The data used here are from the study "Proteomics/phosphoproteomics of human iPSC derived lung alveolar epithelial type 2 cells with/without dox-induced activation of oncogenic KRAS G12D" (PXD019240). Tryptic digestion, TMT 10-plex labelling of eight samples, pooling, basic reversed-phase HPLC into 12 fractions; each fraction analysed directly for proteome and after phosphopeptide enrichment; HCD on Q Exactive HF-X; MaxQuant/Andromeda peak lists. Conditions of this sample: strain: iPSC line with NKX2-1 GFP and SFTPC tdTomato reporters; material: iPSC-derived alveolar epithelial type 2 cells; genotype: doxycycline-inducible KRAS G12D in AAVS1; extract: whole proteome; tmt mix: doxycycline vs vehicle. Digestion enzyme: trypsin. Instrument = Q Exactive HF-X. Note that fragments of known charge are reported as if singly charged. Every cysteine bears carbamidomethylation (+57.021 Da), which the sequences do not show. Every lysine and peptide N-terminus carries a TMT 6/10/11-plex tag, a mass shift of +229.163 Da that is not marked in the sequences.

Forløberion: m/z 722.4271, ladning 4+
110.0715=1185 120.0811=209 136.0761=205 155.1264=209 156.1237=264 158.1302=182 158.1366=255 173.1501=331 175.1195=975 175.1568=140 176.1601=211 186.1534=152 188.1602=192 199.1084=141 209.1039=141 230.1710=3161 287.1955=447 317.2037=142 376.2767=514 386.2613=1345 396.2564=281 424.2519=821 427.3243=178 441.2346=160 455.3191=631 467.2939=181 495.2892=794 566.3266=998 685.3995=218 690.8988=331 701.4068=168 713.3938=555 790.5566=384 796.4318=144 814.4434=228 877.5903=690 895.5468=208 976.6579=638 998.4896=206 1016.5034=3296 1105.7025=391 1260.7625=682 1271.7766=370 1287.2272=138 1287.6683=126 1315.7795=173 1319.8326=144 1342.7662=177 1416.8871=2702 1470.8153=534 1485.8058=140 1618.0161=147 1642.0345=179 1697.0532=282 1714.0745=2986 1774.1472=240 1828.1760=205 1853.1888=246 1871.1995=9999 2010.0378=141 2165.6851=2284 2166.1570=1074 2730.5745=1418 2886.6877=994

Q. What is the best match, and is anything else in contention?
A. GHAAFTSDPKPTIEVSGKK
Reliability: 0.99

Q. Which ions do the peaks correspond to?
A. 110.0715: imm(H); 120.0811: imm(F); 199.1084: PT internal; 209.1039: HA internal; 230.1710: tag ion; 287.1955: b1; 376.2767: y1; 396.2564: a2; 424.2519: b2; 427.3243: PK-28 internal; 441.2346: PTIE internal; 455.3191: PK internal; 467.2939: a3; 495.2892: b3; 566.3266: b4; 685.3995: a5; 713.3938: b5; 790.5566: y3; 796.4318: b6-18; 814.4434: b6; 877.5903: y4; 895.5468: PKPTIE internal; 976.6579: y5; 998.4896: b8-18; 1016.5034: b8; 1105.7025: y6; 1319.8326: y8; 1416.8871: y9; 1470.8153: b10; 1774.1472: y10; 1853.1888: y11-18; 1871.1995: y11; 2886.6877: precursor

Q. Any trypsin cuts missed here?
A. It contains 1, located after K18.

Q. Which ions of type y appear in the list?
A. y1, y3, y4, y5, y6, y8, y9, y10 and y11.

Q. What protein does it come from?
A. Glutathione reductase, mitochondrial (GSR, P00390), residues 172 to 190.